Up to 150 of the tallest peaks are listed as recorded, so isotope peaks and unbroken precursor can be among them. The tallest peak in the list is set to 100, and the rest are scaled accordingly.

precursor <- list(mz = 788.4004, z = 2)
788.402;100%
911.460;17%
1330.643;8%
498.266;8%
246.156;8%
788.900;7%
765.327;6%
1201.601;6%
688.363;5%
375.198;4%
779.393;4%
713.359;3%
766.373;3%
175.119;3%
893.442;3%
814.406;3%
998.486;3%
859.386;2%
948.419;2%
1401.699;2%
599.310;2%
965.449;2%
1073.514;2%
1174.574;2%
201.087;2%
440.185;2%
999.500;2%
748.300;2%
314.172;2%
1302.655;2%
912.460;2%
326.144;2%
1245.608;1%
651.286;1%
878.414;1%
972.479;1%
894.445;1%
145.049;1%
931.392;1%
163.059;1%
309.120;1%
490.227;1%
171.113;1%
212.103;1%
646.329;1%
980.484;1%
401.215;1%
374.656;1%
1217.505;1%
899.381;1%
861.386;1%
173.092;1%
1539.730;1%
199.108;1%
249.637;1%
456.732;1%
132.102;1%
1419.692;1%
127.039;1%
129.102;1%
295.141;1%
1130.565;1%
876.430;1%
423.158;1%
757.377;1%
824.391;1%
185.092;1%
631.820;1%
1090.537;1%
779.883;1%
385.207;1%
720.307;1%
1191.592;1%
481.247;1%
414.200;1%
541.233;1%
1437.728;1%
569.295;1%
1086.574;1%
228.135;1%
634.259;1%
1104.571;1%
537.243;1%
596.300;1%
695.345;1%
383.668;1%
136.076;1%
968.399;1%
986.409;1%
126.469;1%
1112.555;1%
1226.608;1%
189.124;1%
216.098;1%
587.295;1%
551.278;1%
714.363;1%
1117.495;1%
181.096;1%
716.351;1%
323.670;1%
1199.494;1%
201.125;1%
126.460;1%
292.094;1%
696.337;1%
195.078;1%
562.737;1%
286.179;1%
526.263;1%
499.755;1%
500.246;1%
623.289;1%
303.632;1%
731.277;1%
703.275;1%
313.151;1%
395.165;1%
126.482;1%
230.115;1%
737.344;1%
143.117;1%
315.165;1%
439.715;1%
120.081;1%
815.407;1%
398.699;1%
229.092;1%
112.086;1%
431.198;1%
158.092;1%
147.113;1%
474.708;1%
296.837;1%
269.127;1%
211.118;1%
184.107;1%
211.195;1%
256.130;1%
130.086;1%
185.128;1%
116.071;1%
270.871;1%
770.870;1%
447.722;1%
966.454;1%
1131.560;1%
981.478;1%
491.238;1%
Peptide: AELATTITERDEAR, 0.99
Modified residues: none; Formula: C64H110N20O26; Backbone bonds with an ion: 11 of 13; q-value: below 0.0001; Protein match: Nucleoprotein TPR/MLP1 domain-containing protein (SMACR_00642, A0A8S8ZY40); Location: 1521-1534; Organism: Sordaria macrospora; Residues the ladder does not order: A1-E2, T8-E9
Peak identities: immonium R-NH3 = 112.086 | y1-NH3+ = 158.092 | a2+ = 173.092 | y1+ = 175.119 | b2+ = 201.087 | y2+ = 246.156 | a3+ = 286.179 | b3+ = 314.172 | y3+ = 375.198 | b4+ = 385.207 | y4+ = 490.227 | b6-H2O+ = 569.295 | b6+ = 587.295 | y10++ = 596.300 | y11++ = 631.820 | y5+ = 646.329 | y12++ = 688.363 | precursor-H2O++ = 779.393 | precursor-NH3++ = 779.883 | precursor++ = 788.402 | precursor++ isotope = 788.900 | y7-NH3+ = 859.386 | y7+ = 876.430 | y8-NH3+ = 972.479 | y9-NH3+ = 1073.514 | b10+ = 1086.574 | y9+ = 1090.537 | y10-NH3+ = 1174.574 | y10+ = 1191.592 | b11+ = 1201.601 | y11-NH3+ = 1245.608 | a12+ = 1302.655 | b12+ = 1330.643 | b13+ = 1401.699

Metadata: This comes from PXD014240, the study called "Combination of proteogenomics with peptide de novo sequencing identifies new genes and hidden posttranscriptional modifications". The sample analysed here came from Sordaria macrospora. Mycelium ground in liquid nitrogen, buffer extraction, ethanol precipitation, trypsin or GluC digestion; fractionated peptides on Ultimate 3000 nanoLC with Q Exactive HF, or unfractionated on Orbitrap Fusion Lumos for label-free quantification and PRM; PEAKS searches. Digestion enzyme: trypsin.